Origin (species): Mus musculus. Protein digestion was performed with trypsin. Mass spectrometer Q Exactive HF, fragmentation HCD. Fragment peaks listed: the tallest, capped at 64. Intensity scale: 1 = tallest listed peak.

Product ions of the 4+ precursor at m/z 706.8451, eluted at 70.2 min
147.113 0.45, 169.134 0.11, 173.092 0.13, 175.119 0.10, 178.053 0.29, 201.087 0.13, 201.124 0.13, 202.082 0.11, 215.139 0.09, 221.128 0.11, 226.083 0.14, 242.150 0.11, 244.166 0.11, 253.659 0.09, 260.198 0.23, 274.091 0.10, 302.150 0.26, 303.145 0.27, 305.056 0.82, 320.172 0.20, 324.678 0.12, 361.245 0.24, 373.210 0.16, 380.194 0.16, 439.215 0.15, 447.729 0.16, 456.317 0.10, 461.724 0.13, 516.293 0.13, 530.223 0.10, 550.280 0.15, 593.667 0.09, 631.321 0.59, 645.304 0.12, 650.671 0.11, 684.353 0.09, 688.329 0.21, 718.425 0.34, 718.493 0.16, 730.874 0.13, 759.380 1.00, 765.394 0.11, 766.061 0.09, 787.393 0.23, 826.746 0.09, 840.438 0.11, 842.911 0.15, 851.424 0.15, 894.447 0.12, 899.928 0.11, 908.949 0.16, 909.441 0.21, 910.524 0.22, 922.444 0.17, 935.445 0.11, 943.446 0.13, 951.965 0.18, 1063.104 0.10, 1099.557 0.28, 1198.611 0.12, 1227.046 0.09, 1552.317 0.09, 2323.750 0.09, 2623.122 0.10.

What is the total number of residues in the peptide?
It contains 23 residues.

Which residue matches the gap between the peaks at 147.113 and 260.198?
The match is leucine or isoleucine (L/I): gap 113.085, residue mass 113.084.

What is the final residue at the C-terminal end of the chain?
Lysine [K].

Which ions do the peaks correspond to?
147.113 y1, 260.198 y2, 361.245 y3, 1099.557 y9, 550.280 y9(2+), 787.393 y13(2+), 851.424 y14(2+), 951.965 y16(2+), 320.172 b2, 516.293 b4, 631.321 b5, 759.380 b6, 380.194 b6(2+), 922.444 b7, 461.724 b7(2+), 456.317 y4-H2O, 842.911 y14-NH3(2+), 899.928 y15-NH3(2+), 943.446 y16-NH3(2+), 303.145 b2-NH3, 894.447 a7, 202.082 internal SN, 215.139 internal IT

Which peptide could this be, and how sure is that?
YRPVDQYSNQNNFVHDC(cam)VNITIK, secure, 99%

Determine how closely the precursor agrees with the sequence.
The calculated m/z comes out at 706.8422, for an error of +4.0 ppm.